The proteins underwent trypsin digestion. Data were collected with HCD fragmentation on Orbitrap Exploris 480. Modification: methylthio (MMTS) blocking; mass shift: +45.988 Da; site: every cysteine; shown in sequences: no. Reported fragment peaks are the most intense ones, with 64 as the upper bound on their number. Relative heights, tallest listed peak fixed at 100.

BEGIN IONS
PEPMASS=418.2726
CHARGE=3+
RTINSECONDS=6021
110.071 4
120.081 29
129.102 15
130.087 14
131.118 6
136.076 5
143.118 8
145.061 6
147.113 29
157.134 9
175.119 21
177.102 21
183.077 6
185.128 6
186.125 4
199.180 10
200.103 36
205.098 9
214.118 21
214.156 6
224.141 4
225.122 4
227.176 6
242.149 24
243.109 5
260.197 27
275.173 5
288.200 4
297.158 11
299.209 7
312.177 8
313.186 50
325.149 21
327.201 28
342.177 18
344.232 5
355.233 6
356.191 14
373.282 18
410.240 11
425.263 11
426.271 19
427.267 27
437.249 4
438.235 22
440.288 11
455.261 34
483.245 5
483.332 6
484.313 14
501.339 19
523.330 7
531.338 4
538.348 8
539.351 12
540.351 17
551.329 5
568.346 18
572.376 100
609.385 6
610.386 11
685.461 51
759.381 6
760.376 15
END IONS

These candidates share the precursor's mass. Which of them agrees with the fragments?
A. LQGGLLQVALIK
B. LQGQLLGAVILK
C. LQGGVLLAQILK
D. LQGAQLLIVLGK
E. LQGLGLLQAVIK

C - LQGGVLLAQILK.

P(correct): 0.99
Fragment assignments: y1-H2O at 129.102, y1-NH3 at 130.087, y1 at 147.113, int. LA-CO at 157.134, int. LA at 185.128, int. LL-CO at 199.180, int. AQ at 200.103, int. GGV at 214.118, a2 at 214.156, b2-H2O at 224.141, b2-NH3 at 225.122, int. LL at 227.176, b2 at 242.149, int. QGG at 243.109, y2 at 260.197, int. LAQ at 313.186, int. GGVL at 327.201, int. QGGV at 342.177, int. QIL at 355.233, b4 at 356.191, y3 at 373.282, int. LLAQ at 426.271, a5 at 427.267, b5-H2O at 437.249, b5-NH3 at 438.235, b5 at 455.261, y4-H2O at 483.332, y4-NH3 at 484.313, y4 at 501.339, a6 at 540.351, b6 at 568.346, y5 at 572.376, y6 at 685.461